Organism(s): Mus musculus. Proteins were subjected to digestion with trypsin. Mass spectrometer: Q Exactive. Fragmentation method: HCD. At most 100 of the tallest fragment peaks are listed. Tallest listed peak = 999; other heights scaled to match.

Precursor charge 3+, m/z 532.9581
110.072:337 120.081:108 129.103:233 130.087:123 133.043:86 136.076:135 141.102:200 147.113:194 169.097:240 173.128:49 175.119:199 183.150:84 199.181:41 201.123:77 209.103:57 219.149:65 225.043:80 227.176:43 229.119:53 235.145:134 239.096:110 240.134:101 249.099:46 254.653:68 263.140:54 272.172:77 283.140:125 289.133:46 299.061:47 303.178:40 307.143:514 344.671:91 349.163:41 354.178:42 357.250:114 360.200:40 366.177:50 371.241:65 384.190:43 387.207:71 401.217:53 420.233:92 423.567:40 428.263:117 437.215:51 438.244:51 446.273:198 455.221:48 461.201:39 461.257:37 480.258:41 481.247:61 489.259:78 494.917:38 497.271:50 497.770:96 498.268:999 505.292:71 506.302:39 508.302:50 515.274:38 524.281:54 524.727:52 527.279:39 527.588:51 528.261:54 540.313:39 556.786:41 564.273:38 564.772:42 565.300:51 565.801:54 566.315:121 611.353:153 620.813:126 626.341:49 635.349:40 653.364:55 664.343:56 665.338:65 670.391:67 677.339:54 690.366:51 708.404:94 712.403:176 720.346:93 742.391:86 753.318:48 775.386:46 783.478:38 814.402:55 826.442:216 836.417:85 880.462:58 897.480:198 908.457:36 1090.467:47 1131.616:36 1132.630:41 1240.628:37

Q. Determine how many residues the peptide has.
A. 14 residues.

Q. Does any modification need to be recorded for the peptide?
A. No, nothing to report.

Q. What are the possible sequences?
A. LSQHPNHLQGQPIK
Probability correct: 99%
Other candidates: none

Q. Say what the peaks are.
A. 110.072 = imm. H | 129.103 = y1-H2O | 147.113 = y1 | 620.813 = b11++ | 130.087 = y1-NH3 | 566.315 = y10++ | 357.250 = y3 | 742.391 = y13++ | 201.123 = b2 | 670.391 = y6 | 653.364 = y6-NH3 | 814.402 = b7 | 677.339 = b6 | 690.366 = y12-NH3++ | 173.128 = a2 | 626.341 = y11-NH3++ | 556.786 = b10++ | 423.567 = y11+++ | 527.279 = p-NH3+++ | 783.478 = y7 | 1240.628 = b11 | 1131.616 = y10